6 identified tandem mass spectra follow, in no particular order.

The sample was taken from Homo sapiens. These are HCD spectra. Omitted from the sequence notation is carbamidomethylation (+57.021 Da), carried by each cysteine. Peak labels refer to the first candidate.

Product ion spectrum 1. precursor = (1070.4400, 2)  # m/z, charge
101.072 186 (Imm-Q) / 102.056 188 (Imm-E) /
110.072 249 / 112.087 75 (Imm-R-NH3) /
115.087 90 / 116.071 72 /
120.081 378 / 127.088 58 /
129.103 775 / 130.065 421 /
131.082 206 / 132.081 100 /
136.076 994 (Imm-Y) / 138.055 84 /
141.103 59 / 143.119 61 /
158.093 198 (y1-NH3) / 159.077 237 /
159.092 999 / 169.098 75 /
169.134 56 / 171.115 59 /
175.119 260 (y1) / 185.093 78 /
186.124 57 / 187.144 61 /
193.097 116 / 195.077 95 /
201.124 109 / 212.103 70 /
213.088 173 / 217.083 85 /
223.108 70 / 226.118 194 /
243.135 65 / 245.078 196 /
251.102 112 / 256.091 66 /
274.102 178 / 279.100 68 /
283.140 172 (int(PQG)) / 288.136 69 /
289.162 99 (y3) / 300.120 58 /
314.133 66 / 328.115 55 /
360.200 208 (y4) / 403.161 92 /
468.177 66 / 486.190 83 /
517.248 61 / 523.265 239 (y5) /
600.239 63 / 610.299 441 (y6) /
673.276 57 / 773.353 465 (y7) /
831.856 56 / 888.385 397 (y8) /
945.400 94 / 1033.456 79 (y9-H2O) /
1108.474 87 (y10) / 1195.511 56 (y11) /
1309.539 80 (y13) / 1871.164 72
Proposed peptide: [-17.0265]-QMAYEPQGGSGYDYSYAGGR (confidence 99%)
Species: Homo sapiens; Precursor neutral mass: 2138.865 Da

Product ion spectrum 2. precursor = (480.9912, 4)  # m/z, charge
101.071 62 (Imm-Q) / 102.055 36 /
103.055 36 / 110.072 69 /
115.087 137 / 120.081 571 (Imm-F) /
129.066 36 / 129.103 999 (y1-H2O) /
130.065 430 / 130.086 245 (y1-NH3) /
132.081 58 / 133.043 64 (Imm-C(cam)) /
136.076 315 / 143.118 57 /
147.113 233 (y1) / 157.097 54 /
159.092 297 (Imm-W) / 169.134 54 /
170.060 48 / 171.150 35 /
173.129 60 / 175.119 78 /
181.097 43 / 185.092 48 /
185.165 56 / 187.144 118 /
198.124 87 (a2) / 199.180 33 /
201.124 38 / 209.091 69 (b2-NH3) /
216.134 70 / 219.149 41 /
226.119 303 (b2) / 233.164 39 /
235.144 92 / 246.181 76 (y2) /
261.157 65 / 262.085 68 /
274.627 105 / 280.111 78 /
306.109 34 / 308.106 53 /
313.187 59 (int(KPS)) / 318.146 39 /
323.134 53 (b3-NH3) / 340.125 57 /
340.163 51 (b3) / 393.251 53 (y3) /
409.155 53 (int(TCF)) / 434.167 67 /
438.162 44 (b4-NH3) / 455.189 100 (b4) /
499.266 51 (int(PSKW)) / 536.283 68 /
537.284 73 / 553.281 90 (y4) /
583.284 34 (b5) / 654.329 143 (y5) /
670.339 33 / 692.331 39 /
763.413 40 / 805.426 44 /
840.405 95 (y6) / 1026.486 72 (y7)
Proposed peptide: PQNDKPSKWWTCFVK (confidence 99%)
Species: Homo sapiens; Precursor neutral mass: 1919.936 Da

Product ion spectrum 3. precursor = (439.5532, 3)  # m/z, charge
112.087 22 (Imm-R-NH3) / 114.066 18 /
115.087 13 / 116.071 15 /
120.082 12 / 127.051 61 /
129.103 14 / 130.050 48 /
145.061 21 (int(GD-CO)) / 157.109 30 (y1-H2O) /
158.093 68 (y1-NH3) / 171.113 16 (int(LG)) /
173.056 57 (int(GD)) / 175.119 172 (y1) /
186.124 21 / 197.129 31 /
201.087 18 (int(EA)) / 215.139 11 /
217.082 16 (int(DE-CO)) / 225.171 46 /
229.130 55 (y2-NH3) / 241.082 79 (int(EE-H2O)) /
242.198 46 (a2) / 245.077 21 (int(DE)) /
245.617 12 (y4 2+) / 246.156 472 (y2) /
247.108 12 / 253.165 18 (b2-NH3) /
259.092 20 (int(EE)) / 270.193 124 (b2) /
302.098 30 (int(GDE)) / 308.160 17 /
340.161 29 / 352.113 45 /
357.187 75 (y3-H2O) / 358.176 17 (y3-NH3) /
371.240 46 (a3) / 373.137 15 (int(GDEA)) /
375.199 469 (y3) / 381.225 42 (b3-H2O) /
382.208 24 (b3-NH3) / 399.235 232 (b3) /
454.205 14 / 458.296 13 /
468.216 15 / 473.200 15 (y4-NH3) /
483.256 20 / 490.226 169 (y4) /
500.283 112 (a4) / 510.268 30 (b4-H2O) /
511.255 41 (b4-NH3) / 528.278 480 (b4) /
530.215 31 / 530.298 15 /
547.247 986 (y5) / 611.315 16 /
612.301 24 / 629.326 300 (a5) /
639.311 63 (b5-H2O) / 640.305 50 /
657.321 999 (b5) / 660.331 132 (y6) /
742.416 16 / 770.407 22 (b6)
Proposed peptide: RIEEELGDEAR (confidence 99%)
Species: Homo sapiens; Precursor neutral mass: 1315.638 Da

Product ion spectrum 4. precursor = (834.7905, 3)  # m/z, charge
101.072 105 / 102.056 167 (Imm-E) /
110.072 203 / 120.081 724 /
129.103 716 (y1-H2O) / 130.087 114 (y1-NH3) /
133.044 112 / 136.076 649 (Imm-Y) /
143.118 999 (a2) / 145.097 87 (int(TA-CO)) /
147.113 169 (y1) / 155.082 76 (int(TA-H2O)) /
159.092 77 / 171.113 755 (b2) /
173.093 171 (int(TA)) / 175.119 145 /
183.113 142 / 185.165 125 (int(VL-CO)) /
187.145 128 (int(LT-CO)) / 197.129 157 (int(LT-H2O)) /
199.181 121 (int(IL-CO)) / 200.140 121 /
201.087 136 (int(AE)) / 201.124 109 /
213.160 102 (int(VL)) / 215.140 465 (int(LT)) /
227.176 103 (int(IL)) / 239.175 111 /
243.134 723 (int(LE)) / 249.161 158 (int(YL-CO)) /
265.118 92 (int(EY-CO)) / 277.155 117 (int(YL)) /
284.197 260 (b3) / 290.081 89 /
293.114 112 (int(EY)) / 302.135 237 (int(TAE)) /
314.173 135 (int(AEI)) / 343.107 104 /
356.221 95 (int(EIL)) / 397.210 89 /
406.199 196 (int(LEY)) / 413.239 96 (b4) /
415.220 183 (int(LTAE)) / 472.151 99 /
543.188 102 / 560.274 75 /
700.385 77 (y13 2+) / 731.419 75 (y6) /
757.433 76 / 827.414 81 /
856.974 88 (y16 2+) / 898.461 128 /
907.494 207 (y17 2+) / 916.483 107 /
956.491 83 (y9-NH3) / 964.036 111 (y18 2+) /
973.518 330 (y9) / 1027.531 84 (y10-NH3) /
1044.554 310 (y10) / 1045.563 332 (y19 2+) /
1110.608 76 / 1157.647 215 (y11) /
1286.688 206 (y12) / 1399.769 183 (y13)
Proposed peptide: AVLEYLTAEILELAGNAARDNKK (confidence 99%)
Precursor neutral mass: 2501.350 Da

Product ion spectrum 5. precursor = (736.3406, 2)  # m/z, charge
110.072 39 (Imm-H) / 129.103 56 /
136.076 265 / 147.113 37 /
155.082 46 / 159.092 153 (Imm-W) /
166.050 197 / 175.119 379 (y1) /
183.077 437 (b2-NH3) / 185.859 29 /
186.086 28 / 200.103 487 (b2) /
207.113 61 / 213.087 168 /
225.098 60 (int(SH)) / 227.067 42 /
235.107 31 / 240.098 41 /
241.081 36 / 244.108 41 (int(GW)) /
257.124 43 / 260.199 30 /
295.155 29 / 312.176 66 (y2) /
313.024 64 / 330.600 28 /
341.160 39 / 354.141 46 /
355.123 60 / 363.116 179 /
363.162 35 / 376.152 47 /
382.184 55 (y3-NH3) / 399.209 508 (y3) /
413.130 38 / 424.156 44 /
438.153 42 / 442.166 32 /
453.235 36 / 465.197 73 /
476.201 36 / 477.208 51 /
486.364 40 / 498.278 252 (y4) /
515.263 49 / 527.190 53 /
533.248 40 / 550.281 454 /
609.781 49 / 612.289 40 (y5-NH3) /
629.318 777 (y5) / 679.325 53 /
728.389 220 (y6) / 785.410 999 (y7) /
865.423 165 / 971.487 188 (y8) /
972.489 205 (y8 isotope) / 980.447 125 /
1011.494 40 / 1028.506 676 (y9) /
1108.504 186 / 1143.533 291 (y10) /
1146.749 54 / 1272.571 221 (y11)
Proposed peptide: AQEN[+0.9840]GWGVMVSHR (confidence 99%)
Species: Homo sapiens; Precursor neutral mass: 1470.667 Da

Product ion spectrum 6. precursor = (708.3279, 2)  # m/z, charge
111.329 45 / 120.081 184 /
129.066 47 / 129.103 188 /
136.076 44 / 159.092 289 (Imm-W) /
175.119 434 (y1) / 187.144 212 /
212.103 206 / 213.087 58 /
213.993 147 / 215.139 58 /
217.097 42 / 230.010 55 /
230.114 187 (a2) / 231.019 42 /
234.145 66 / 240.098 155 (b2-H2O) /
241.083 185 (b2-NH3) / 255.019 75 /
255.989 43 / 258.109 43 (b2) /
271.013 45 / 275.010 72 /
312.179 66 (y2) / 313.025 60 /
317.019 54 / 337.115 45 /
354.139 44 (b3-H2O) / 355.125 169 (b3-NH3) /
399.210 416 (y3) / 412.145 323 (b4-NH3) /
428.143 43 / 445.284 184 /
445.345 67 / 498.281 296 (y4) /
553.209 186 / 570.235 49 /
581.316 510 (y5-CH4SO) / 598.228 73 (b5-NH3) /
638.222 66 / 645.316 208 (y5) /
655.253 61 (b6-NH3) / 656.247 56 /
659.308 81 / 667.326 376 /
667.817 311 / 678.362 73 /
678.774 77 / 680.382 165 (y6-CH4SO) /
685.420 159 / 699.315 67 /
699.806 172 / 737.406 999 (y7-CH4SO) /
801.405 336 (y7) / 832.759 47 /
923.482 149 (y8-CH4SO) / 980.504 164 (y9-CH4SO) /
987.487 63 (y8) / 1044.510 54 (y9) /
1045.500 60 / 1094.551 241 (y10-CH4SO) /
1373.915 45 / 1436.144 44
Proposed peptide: QENGWGVM[+15.9949]VSHR (confidence 99%)
Species: Homo sapiens; Precursor neutral mass: 1414.641 Da